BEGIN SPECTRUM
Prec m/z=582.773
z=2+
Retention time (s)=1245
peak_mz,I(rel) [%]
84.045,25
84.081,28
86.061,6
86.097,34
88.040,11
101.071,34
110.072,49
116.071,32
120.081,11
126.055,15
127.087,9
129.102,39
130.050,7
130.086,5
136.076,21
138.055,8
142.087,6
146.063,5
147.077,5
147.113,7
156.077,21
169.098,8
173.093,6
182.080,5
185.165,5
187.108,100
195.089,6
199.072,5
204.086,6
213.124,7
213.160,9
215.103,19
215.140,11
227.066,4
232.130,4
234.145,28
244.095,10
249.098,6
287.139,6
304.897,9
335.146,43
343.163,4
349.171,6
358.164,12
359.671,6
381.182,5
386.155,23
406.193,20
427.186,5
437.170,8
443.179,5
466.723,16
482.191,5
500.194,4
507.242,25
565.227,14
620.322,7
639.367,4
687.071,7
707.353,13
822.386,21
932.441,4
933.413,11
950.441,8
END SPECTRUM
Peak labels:
ion	m/z
y1	147.113
y2	234.145
y3	349.171
y4	406.193
y5	507.242
y6	620.322
y7	707.353
y8	822.386
y9	950.441
b2	215.103
b3	343.163
y1-H2O	129.102
y1-NH3	130.086
y9-H2O	932.441
y9-NH3	933.413
y9-H2O++	466.723
a1	88.040
a2	187.108
Imm-Q-NH3	84.045
Imm-K-NH3	84.081
Imm-L/I	86.097
Imm-Q	101.071
Proposed sequence: DVQDSLTGDSK (confident)
Modified residues: none | Theoretical neutral mass: 1163.5306 Da | Bond coverage: 9 of 10 | Order not fixed by the main ion series: D1-V2

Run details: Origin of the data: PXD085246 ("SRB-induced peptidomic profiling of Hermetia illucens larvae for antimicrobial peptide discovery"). The analysed material came from Hermetia illucens. Whole larvae collected 24 h after injection were ground in liquid nitrogen and lysed in 8 M urea with protease inhibitor, sonicated and centrifuged; peptides were collected by ultrafiltration and analysed by EASY-nLC 1200 nanoLC-MS/MS on a Q Exactive HF-X. The sample: material: whole larvae; time: fifth-instar larvae, 24 h after challenge; treatment: untreated control; extract: 8 M urea lysate, ultrafiltration filtrate (peptides). The peptides went into the measurement without being digested by a protease. Fragmentation was carried out by HCD, with Q Exactive HF-X as the instrument.